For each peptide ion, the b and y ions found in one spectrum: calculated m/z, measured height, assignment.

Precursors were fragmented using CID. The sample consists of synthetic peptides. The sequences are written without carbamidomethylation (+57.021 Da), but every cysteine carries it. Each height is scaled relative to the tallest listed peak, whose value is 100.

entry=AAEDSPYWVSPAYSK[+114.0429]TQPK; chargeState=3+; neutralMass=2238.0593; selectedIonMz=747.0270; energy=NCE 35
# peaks
* (244.166) 3 "y2+"
* (272.124) 2 "b3+"
* (358.208) 1 "y5++"
* (372.224) 1 "y3+"
* (387.151) 5 "b4+"
* (401.725) 2 "y6++"
* (473.272) 2 "y4+"
* (474.183) 12 "b5+"
* (483.256) 3 "y7++"
* (518.775) 1 "y8++"
* (567.301) 15 "y9++"
* (571.236) 2 "b6+"
* (610.817) 37 "y10++"
* (660.351) 15 "y11++"
* (715.410) 8 "y5+"
* (734.299) 2 "b7+"
* (753.391) 6 "y12++"
* (802.442) 4 "y6+"
* (834.923) 3 "y13++"
* (883.449) 100 "y14++"
* (920.378) 4 "b8+"
* (926.965) 44 "y15++"
* (934.429) 2 "b16++"
* (965.505) 5 "y7+"
* (984.479) 63 "y16++"
* (998.458) 1 "b17++"
* (1019.447) 9 "b9+"
* (1036.542) 2 "y8+"
* (1049.000) 25 "y17++"
* (1084.518) 3 "y18++"
* (1106.479) 3 "b10+"
* (1133.595) 6 "y9+"
* (1220.627) 5 "y10+"
* (1319.695) 1 "y11+"

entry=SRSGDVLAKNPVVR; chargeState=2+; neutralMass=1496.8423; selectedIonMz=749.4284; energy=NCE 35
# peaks
* (244.140) 2 "b2+"
* (331.172) 2 "b3+"
* (373.256) 1 "y3+"
* (388.194) 1 "b4+"
* (470.309) 12 "y4+"
* (498.322) 2 "y9++"
* (503.221) 77 "b5+"
* (514.778) 3 "b10++"
* (555.835) 2 "y10++"
* (584.352) 11 "y5+"
* (602.289) 4 "b6+"
* (612.838) 2 "b12++"
* (627.862) 2 "y12++"
* (662.373) 3 "b13++"
* (705.912) 5 "y13++"
* (712.446) 11 "y6+"
* (715.373) 6 "b7+"
* (783.484) 10 "y7+"
* (786.410) 6 "b8+"
* (896.568) 14 "y8+"
* (914.505) 8 "b9+"
* (995.636) 100 "y9+"
* (1028.548) 13 "b10+"
* (1110.663) 2 "y10+"
* (1167.684) 4 "y11+"
* (1224.670) 2 "b12+"
* (1254.716) 12 "y12+"
* (1323.738) 14 "b13+"

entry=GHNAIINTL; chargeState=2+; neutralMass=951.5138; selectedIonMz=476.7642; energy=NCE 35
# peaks
* (195.088) 2 "b2+"
* (233.150) 22 "y2+"
* (347.193) 32 "y3+"
* (360.693) 1 "b7++"
* (380.168) 6 "b4+"
* (411.217) 100 "b8++"
* (460.277) 27 "y4+"
* (493.252) 42 "b5+"
* (573.361) 3 "y5+"
* (606.336) 63 "b6+"
* (720.379) 32 "b7+"
* (821.426) 21 "b8+"

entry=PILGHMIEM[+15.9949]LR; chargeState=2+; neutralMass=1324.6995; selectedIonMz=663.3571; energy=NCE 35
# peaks
* (211.144) 15 "b2+"
* (288.203) 2 "y2+"
* (324.228) 15 "b3+"
* (325.178) 2 "b6++"
* (381.250) 5 "b4+"
* (435.238) 10 "y3+"
* (473.236) 24 "y7++"
* (501.747) 17 "y8++"
* (518.309) 27 "b5+"
* (519.759) 5 "b9++"
* (558.289) 100 "y9++"
* (564.281) 20 "y4+"
* (614.831) 17 "y10++"
* (649.349) 24 "b6+"
* (677.365) 29 "y5+"
* (762.433) 12 "b7+"
* (808.406) 49 "y6+"
* (891.476) 15 "b8+"
* (945.464) 27 "y7+"
* (1002.486) 46 "y8+"
* (1038.511) 2 "b9+"
* (1115.570) 29 "y9+"
* (1151.595) 7 "b10+"

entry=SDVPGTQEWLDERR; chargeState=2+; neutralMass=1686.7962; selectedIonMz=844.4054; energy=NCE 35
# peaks
* (331.220) 2 "y2+"
* (460.263) 6 "y3+"
* (645.315) 5 "y10++"
* (685.315) 3 "b7+"
* (693.842) 11 "y11++"
* (743.376) 100 "y12++"
* (814.358) 1 "b8+"
* (874.453) 2 "y6+"
* (1228.548) 2 "b11+"

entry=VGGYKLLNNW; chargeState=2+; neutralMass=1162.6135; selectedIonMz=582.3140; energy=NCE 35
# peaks
* (205.097) 44 "y1+"
* (214.119) 3 "b3+"
* (319.140) 35 "y2+"
* (377.182) 16 "b4+"
* (394.227) 16 "y6++"
* (423.248) 6 "b8++"
* (433.183) 53 "y3+"
* (475.758) 4 "y7++"
* (480.269) 49 "b9++"
* (504.269) 13 "y8++"
* (505.277) 26 "b5+"
* (532.780) 17 "y9++"
* (546.267) 22 "y4+"
* (618.361) 25 "b6+"
* (659.351) 20 "y5+"
* (731.445) 100 "b7+"
* (787.446) 31 "y6+"
* (845.488) 68 "b8+"
* (950.509) 4 "y7+"
* (959.531) 96 "b9+"
* (1007.531) 15 "y8+"
* (1064.552) 10 "y9+"

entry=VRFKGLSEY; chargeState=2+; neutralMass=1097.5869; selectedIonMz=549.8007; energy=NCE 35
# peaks
* (182.081) 19 "y1+"
* (256.177) 17 "b2+"
* (311.124) 5 "y2+"
* (351.227) 10 "b6++"
* (394.742) 7 "b7++"
* (398.156) 12 "y3+"
* (403.245) 10 "b3+"
* (422.216) 1 "y7++"
* (459.264) 100 "b8++"
* (500.267) 8 "y8++"
* (511.240) 3 "y4+"
* (531.340) 84 "b4+"
* (568.261) 4 "y5+"
* (588.362) 11 "b5+"
* (696.356) 5 "y6+"
* (701.446) 95 "b6+"
* (788.478) 26 "b7+"
* (843.425) 16 "y7+"
* (917.520) 20 "b8+"

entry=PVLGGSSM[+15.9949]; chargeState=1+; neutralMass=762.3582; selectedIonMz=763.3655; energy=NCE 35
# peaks
* (253.085) 8 "y2+"
* (310.213) 6 "b3+"
* (340.117) 3 "y3+"
* (367.234) 9 "b4+"
* (397.139) 7 "y4+"
* (424.255) 12 "b5+"
* (454.160) 37 "y5+"
* (511.287) 32 "b6+"
* (567.244) 100 "y6+"
* (598.320) 31 "b7+"
* (666.313) 5 "y7+"

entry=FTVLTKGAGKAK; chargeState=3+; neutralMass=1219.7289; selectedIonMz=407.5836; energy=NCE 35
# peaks
* (249.123) 12 "b2+"
* (266.166) 2 "y6++"
* (330.214) 5 "y7++"
* (346.245) 2 "y3+"
* (380.737) 7 "y8++"
* (437.279) 15 "y9++"
* (438.253) 7 "b9++"
* (461.276) 2 "b4+"
* (486.814) 100 "y10++"
* (502.300) 1 "b10++"
* (531.325) 3 "y6+"
* (537.338) 15 "y11++"
* (537.819) 11 "b11++"

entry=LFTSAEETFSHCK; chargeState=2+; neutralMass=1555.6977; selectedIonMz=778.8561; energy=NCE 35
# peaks
* (261.160) 6 "b2+"
* (307.143) 16 "y2+"
* (362.207) 6 "b3+"
* (444.202) 11 "y3+"
* (454.700) 3 "y7++"
* (519.221) 2 "y8++"
* (520.277) 4 "b5+"
* (531.234) 26 "y4+"
* (554.740) 4 "y9++"
* (598.256) 19 "y10++"
* (625.788) 1 "b11++"
* (649.319) 100 "b6+"
* (678.303) 25 "y5+"
* (705.803) 2 "b12++"
* (722.314) 26 "y12++"
* (879.409) 4 "b8+"
* (908.393) 36 "y7+"
* (1026.478) 2 "b9+"
* (1037.436) 52 "y8+"
* (1108.473) 25 "y9+"
* (1113.510) 2 "b10+"
* (1195.505) 27 "y10+"
* (1250.569) 10 "b11+"
* (1296.552) 32 "y11+"
* (1410.599) 5 "b12+"